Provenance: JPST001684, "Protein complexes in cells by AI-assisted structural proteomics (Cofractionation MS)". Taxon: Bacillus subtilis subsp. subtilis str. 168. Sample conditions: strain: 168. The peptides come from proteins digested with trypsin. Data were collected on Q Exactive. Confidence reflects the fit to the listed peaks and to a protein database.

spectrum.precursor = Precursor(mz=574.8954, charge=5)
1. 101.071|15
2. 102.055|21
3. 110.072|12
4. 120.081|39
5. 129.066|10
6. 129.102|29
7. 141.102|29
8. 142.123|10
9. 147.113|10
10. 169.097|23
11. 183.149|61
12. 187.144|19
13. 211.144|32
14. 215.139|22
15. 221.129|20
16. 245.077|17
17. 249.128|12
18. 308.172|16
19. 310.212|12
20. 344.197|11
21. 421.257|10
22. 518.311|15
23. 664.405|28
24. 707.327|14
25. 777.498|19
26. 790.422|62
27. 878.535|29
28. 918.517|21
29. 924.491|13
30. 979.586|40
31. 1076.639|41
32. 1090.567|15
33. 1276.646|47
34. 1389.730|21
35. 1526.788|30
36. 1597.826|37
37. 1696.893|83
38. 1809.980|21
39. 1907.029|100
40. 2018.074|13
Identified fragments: {"147.11": "y1 +K", "790.42": "y6", "918.52": "y7 +K", "1090.57": "y9 +GD", "1276.65": "y10 +W", "1389.73": "y11 +I", "1526.79": "y12 +H", "1597.83": "y13 +A", "1696.89": "y14 +V", "1809.98": "y15 +I", "1907.03": "y16 +P", "215.14": "b2 +LT", "707.33": "b6", "129.10": "y1-H2O", "2018.07": "y17-NH3", "344.20": "b3-H2O", "187.14": "a2", "183.15": "internal PI-CO", "211.14": "internal PI", "245.08": "internal ED", "308.17": "internal VAH", "310.21": "internal PIV", "421.26": "internal IVAH", "518.31": "internal PIVAH", "101.07": "imm. Q", "102.06": "imm. E", "110.07": "imm. H", "120.08": "imm. F"}
Putative IDs:
1. LTFTEDEQPIVAHIWGDKPENFRK	almost certain
Mods: none
Formula: C131H196N34O39
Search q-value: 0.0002
From protein: Probable tRNA-dihydrouridine synthase 2 (dus2, O31546)
Residues: 63-86
Taxon: Bacillus subtilis
Observed mass: 2869.441 Da
Order not fixed by the main ion series: L1-T2, F3-D6, E7-Q8, G16-D17, P19-R23